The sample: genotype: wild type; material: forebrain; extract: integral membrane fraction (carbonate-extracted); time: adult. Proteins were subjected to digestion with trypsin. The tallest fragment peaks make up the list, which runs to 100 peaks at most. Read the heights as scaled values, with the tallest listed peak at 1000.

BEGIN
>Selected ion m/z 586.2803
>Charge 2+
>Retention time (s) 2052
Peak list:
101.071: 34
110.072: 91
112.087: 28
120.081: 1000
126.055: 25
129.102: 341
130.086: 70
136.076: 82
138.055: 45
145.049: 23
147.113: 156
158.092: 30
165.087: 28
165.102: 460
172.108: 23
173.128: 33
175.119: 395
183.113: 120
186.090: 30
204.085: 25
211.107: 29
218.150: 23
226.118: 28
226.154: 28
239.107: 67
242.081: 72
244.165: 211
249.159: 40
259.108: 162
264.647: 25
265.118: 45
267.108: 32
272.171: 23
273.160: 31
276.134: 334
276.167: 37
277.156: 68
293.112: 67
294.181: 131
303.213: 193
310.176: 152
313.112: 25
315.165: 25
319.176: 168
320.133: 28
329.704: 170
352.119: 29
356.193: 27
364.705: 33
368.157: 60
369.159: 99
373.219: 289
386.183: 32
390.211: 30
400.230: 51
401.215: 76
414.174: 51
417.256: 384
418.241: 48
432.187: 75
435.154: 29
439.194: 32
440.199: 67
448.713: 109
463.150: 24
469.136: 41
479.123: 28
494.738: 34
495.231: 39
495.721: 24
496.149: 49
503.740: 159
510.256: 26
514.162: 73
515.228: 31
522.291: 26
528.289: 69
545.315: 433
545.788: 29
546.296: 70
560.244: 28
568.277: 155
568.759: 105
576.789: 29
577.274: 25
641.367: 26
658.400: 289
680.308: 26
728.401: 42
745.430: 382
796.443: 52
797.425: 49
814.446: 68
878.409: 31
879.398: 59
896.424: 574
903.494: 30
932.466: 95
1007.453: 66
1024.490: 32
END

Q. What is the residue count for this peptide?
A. The peptide has 9 residues.

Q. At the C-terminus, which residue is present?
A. Arginine (R)

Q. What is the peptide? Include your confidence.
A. FQC[Trioxidation]SLQNKR (confidence 0.90)

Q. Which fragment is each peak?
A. 101.071 immonium Q; 112.087 immonium R-NH3; 120.081 immonium F; 158.092 y1-NH3; 175.119 y1; 259.108 b2-NH3; 264.647 y4-NH3(2+); 273.160 y4(2+); 276.134 b2; 303.213 y2; 329.704 y5(2+); 352.119 int. C[Trioxidation]SL; 356.193 int. LQN; 364.705 y6-NH3(2+); 373.219 y6(2+); 400.230 y3-NH3; 417.256 y3; 440.199 y7-NH3(2+); 448.713 y7(2+); 496.149 b4-H2O; 503.740 y8-H2O(2+); 514.162 b4; 528.289 y4-NH3; 545.315 y4; 577.274 p-H2O(2+); 641.367 y5-NH3; 658.400 y5; 728.401 y6-NH3; 745.430 y6; 878.409 y7-H2O; 879.398 y7-NH3; 896.424 y7; 1007.453 y8-NH3; 1024.490 y8

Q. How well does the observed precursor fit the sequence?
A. The expected m/z is 586.2799, making the error +0.8 ppm.

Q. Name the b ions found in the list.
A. b2 and b4.

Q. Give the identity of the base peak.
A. Identity of m/z 120.081: immonium F - the immonium ion of phenylalanine.

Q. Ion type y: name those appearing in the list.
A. y1, y2, y3, y4, y5, y6, y7 and y8.